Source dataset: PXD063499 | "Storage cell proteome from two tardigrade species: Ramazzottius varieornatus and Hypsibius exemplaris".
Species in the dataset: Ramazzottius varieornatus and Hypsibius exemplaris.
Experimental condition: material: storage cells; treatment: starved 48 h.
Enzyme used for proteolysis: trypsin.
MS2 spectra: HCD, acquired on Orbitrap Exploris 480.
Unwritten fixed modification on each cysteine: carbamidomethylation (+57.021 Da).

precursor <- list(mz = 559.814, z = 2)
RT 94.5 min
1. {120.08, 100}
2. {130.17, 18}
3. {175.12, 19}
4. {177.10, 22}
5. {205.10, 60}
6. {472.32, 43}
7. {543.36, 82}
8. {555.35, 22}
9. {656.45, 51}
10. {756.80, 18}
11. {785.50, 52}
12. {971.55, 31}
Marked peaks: y1 175.12; y4 472.32; y5 543.36; y6 656.45; y9 971.55; b2 205.10; a2 177.10; immonium F 120.08
Sequence: FGEEIAAIIR
Confidence in the match: confident
Other possibilities: none
PTMs: none; Formula: C51H83N13O15; Bond coverage: 6 of 9; Organism: Ramazzottius varieornatus; Residues whose order the peaks leave open: A7-I9